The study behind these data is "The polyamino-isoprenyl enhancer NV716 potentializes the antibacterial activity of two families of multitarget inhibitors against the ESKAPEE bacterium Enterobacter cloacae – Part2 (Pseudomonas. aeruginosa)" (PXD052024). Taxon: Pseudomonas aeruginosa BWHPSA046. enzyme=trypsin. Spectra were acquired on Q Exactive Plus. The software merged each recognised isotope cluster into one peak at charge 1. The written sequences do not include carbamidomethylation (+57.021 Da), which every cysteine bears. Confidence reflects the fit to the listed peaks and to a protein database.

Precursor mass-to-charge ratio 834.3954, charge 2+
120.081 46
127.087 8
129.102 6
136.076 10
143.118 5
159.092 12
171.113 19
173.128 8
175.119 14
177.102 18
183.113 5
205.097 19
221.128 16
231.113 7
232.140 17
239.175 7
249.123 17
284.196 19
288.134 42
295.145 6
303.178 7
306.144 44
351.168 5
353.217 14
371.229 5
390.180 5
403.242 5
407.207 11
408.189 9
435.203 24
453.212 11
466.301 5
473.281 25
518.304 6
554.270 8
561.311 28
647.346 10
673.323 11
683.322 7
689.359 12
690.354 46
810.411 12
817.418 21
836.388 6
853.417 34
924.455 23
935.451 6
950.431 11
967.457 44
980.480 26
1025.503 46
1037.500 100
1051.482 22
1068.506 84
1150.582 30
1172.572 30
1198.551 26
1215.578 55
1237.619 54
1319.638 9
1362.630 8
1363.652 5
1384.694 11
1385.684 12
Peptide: GFTFFTNYESAK[Carbamyl]GR (90%)
Modified residues: carbamylation on K12
Chemical formula: C76H106N20O23
Monoisotopic mass: 1666.7740 Da
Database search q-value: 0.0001
Source protein: Pyridoxine/pyridoxamine 5'-phosphate oxidase (pdxH, Q9I4S5)
Observed mass: 1666.776 Da
Order not fixed by the main ion series: G1-F2, S10-A11
Matched peaks: y1+ = 175.119; y2+ = 232.140; y3+ = 403.242; y5+ = 561.311; y6+ = 690.354; y7+ = 853.417; y8+ = 967.457; y9+ = 1068.506; y10+ = 1215.578; y11+ = 1362.630; b2+ = 205.097; b3+ = 306.144; b4+ = 453.212; y6-NH3+ = 673.323; y7-NH3+ = 836.388; y8-NH3+ = 950.431; y9-NH3+ = 1051.482; y10-NH3+ = 1198.551; b3-H2O+ = 288.134; b4-H2O+ = 435.203; b6-H2O+ = 683.322; a2+ = 177.102; internal FT-CO = 221.128; internal FT-H2O = 231.113; internal FT = 249.123; internal FF = 295.145; imm(F) = 120.081; imm(Y) = 136.076